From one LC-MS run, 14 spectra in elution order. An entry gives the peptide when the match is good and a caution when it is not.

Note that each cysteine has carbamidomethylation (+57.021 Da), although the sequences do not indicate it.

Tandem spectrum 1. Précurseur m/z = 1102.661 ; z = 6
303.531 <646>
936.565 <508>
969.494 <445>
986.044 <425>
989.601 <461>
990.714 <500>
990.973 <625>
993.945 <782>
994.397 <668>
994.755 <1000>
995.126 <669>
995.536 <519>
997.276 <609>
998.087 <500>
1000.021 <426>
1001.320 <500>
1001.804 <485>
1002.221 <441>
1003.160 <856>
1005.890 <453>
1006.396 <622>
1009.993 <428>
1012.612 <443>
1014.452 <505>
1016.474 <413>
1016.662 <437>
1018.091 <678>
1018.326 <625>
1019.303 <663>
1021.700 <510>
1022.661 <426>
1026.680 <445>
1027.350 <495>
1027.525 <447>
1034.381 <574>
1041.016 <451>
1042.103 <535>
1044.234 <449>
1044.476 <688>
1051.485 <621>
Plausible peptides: no reliable match
Measured neutral mass: 6609.922 Da

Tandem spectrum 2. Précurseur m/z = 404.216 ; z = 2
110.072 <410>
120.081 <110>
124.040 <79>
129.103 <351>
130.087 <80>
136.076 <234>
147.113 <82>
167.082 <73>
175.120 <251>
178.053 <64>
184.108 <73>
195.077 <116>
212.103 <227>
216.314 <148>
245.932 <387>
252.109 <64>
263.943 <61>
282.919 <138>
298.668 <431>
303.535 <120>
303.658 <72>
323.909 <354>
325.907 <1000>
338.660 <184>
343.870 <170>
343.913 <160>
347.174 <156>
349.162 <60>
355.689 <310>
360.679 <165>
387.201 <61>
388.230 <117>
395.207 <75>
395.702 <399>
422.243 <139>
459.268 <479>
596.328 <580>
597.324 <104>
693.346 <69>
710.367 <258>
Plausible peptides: not identified
Measured neutral mass: 806.417 Da

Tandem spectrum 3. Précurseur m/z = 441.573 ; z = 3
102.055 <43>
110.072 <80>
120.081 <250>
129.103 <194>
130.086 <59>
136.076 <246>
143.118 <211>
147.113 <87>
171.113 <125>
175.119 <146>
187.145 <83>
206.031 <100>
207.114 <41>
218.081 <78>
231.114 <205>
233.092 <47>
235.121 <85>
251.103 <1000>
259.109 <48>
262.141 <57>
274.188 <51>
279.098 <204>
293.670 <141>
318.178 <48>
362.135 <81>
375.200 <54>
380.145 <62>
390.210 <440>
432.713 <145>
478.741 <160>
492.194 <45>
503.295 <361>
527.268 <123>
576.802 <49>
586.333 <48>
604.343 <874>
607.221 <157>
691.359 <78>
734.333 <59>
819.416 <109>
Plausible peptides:
* AVVPHQGSAMAVR, 98%
Molecular formula: C56H95N19O16S
Intensity explained: 18%
Measured neutral mass: 1321.697 Da
Matched peaks: y1 at 175.119; y2 at 274.188; y7 at 691.359; y8 at 819.416; y9++ at 478.741; y10++ at 527.268; y11++ at 576.802; b2 at 171.113; a2 at 143.118; imm(H) at 110.072

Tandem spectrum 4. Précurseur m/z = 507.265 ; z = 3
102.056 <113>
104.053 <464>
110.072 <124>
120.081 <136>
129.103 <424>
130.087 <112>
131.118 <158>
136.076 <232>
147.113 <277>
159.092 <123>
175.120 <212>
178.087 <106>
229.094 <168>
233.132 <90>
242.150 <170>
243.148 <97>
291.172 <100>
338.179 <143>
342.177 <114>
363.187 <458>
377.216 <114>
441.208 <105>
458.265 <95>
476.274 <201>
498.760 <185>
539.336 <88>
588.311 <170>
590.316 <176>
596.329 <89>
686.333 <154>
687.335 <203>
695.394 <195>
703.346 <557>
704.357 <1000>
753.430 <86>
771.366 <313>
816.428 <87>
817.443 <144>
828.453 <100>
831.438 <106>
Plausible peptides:
* MNKTDLINNISEK, 99%
Molecular formula: C63H110N18O23S
Intensity explained: 59%
Measured neutral mass: 1518.773 Da
Matched peaks: y1 at 147.113; y3 at 363.187; y4 at 476.274; y5 at 590.316; y6 at 704.357; y7 at 817.443; b6 at 703.346; b7 at 816.428; b12++ at 687.335; y1-H2O at 129.103; y1-NH3 at 130.087; y4-H2O at 458.265; internal NN at 229.094; internal NK at 243.148; internal INN at 342.177; imm(E) at 102.056; imm(M) at 104.053

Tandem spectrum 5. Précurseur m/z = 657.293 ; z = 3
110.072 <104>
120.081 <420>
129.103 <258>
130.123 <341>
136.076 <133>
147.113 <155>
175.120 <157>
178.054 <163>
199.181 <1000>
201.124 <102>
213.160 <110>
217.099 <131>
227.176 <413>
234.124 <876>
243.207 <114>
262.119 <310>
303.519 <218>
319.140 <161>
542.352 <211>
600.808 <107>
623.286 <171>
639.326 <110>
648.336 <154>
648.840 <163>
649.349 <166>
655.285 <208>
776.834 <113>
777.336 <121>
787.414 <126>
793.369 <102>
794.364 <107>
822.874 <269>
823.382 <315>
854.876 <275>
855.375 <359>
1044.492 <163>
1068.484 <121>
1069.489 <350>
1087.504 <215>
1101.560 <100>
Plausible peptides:
* NFGVNEPHASYLGDM[+15.9949]M[+15.9949]R, 90%
Molecular formula: C83H124N24O28S2
Intensity explained: 43%
Measured neutral mass: 1968.857 Da
Matched peaks: y1 at 175.120; y11++ at 655.285; y13++ at 776.834; y15++ at 854.876; b2 at 262.119; b3 at 319.140; y11-CH4SO++ at 623.286; y15-CH4SO++ at 822.874; a2 at 234.124; imm(H) at 110.072; imm(F) at 120.081; imm(Y) at 136.076; y13++ isotope at 777.336; y15-CH4SO++ isotope at 823.382; y15++ isotope at 855.375

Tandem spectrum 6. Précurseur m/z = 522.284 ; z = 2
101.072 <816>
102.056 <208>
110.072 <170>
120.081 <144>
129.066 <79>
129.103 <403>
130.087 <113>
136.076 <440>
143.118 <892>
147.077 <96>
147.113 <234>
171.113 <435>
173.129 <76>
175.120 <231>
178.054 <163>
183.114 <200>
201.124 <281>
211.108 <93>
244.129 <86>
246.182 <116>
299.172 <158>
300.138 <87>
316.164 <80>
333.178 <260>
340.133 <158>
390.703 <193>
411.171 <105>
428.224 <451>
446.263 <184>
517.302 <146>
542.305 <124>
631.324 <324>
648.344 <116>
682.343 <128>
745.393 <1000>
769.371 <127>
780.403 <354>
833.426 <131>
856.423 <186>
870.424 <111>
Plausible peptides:
* GIQPMAIGEK, 99%
Molecular formula: C45H78N12O14S
Intensity explained: 59%
Measured neutral mass: 1042.553 Da
Matched peaks: y1 at 147.113; y3 at 333.178; y4 at 446.263; y5 at 517.302; y6 at 648.344; y7 at 745.393; b2 at 171.113; b3 at 299.172; y1-H2O at 129.103; y1-NH3 at 130.087; y6-NH3++ at 316.164; y8-NH3 at 856.423; y8-H2O++ at 428.224; a2 at 143.118; internal PMA at 300.138; imm(Q) at 101.072; imm(E) at 102.056

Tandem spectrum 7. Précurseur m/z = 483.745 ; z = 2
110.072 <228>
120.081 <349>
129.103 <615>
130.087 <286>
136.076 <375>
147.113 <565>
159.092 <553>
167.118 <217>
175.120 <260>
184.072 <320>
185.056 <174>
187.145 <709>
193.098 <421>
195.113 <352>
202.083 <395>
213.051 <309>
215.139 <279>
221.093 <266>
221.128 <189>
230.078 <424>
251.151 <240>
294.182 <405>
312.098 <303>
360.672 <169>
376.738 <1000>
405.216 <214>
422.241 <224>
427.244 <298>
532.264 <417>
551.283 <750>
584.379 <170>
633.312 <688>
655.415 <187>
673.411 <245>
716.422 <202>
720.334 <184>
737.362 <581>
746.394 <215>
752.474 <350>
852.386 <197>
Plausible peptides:
* GYITGGGWR, 85%
Molecular formula: C44H63N13O12
Intensity explained: 22%
Measured neutral mass: 965.475 Da
Matched peaks: y1 at 175.120; y5 at 532.264; y6 at 633.312; y7 at 746.394; b2 at 221.093; a2 at 193.098; imm(Y) at 136.076; imm(W) at 159.092

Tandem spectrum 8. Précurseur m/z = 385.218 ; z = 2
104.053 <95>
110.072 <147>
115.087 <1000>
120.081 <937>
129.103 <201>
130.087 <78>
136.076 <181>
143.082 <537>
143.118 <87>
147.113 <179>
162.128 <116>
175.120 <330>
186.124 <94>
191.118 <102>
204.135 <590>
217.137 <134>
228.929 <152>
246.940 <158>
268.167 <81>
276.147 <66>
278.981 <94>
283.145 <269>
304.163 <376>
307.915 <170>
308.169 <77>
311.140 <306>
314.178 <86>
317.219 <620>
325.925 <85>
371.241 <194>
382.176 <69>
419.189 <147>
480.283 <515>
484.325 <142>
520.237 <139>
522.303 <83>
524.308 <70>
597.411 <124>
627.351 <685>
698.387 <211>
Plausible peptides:
* AAFYLGK, 98%
Molecular formula: C38H56N8O9
Intensity explained: 67%
Measured neutral mass: 768.421 Da
Matched peaks: y1 at 147.113; y2 at 204.135; y3 at 317.219; y4 at 480.283; y5 at 627.351; y5++ at 314.178; y6 at 698.387; b2 at 143.082; y1-H2O at 129.103; y1-NH3 at 130.087; y2-H2O at 186.124; a2 at 115.087; internal FY-CO at 283.145; internal FY at 311.140; internal AFY at 382.176; imm(F) at 120.081; imm(Y) at 136.076

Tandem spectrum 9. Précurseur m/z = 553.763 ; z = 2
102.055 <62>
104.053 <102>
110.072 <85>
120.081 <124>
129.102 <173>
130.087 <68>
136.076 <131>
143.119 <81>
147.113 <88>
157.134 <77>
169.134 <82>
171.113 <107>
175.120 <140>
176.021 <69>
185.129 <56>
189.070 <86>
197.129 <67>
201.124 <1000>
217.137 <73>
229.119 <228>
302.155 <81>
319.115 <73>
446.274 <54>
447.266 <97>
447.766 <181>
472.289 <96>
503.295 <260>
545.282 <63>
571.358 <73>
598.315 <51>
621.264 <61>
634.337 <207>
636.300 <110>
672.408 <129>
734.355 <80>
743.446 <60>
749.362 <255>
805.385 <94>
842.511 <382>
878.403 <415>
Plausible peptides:
* DIEDMGGTLR, 98%
Molecular formula: C44H75N13O18S
Intensity explained: 49%
Measured neutral mass: 1105.511 Da
Matched peaks: y1 at 175.120; y4 at 446.274; y5 at 503.295; y6 at 634.337; y7 at 749.362; y8 at 878.403; b2 at 229.119; a2 at 201.124; internal MG at 189.070; imm(E) at 102.055; imm(M) at 104.053

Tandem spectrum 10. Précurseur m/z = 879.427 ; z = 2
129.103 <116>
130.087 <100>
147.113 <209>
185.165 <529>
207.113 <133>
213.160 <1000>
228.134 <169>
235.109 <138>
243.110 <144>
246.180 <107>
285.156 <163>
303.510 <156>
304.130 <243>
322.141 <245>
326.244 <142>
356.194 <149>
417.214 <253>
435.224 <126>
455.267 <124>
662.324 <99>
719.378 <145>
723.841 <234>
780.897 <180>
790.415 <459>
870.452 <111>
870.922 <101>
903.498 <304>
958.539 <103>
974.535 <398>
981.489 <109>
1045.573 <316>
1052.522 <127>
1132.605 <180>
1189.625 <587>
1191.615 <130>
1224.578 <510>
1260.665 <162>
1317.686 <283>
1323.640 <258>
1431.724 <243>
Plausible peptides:
* SFSIVGDAFSDEIKDK, 90%
Molecular formula: C78H120N18O28
Intensity explained: 30%
Measured neutral mass: 1756.839 Da
Matched peaks: y1 at 147.113; y8 at 981.489; y9 at 1052.522; y11 at 1224.578; y12 at 1323.640; y12++ at 662.324; b2 at 235.109; b3 at 322.141; b4 at 435.224; y1-H2O at 129.103; y1-NH3 at 130.087; b3-H2O at 304.130; b4-H2O at 417.214; a2 at 207.113; p-NH3++ at 870.922

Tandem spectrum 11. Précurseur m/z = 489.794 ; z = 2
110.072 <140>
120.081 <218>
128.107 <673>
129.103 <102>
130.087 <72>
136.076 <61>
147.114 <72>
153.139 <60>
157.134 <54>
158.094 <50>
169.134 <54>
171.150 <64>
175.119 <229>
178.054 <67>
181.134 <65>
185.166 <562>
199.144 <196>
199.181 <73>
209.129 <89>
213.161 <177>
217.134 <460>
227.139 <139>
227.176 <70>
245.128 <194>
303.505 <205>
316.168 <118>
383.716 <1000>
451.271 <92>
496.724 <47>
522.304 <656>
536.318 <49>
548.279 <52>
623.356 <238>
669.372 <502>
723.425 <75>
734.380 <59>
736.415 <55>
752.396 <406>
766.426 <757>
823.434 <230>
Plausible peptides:
* LVPFAIYR, 90%
Molecular formula: C49H75N11O10
Intensity explained: 60%
Measured neutral mass: 977.573 Da
Matched peaks: y1 at 175.119; y3 at 451.271; y4 at 522.304; y5 at 669.372; y6 at 766.426; y6++ at 383.716; b2 at 213.161; y1-NH3 at 158.094; a2 at 185.166; internal PF-CO at 217.134; internal PF at 245.128; internal PFA at 316.168; imm(F) at 120.081; imm(Y) at 136.076

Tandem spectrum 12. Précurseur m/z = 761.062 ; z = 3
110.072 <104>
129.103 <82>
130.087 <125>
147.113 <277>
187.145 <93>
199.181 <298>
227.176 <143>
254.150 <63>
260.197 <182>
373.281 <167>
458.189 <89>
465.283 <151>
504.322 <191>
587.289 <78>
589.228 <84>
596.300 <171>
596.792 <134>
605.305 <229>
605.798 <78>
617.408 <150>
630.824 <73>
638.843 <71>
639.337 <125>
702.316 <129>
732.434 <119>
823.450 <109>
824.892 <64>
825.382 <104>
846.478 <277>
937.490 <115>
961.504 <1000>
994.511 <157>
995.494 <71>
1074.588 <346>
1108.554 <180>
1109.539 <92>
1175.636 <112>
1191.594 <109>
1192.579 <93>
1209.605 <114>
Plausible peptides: unknown
Measured neutral mass: 2280.164 Da
A peptide near this m/z would explain some peaks: IITHPNFNGNTLDNDIMLIK, 3+, precursor 761.73. Ions: y1 at 147.113; b2 at 227.176; y2 at 260.197; y3 at 373.281; b4 at 465.283; y4 at 504.322; y5 at 617.408; y6 at 732.434; b7 at 823.450; y7 at 846.478; b8 at 937.490; y8 at 961.504; b9 at 994.511; y9 at 1074.588; b10 at 1108.554; y10 at 1175.636; b11 at 1209.605

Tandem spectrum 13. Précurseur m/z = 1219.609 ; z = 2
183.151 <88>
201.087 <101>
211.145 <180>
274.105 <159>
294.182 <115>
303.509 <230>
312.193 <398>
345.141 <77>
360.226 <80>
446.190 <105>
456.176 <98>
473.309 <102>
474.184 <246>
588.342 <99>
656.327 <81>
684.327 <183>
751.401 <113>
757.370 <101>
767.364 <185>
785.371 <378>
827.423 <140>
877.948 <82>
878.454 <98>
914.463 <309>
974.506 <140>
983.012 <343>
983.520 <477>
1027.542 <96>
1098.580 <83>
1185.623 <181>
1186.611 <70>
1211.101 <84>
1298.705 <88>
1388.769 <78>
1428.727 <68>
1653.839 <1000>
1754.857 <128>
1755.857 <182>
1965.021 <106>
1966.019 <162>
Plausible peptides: not identified
Measured neutral mass: 2437.203 Da

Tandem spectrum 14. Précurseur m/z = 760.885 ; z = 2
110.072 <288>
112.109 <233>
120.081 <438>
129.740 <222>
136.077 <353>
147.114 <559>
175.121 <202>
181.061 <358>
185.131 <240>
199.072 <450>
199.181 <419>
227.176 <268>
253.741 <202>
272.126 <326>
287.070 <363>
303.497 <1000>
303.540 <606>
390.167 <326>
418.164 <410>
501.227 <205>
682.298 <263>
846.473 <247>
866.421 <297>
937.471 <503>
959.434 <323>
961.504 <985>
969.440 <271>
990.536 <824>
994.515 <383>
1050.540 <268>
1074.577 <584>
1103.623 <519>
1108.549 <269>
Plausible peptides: no confident match
Measured neutral mass: 1519.755 Da

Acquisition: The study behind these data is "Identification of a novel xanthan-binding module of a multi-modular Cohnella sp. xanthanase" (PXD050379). Taxon: Cohnella sp. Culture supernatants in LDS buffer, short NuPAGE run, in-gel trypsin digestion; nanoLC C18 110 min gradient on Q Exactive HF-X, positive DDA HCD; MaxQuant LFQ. The sample: strain: 56 VKM B-36720; genome: JAZDQE000000000; material: culture supernatant (secretome); extract: in-gel tryptic digest. The proteins had been digested by trypsin. Fragmentation was carried out by HCD.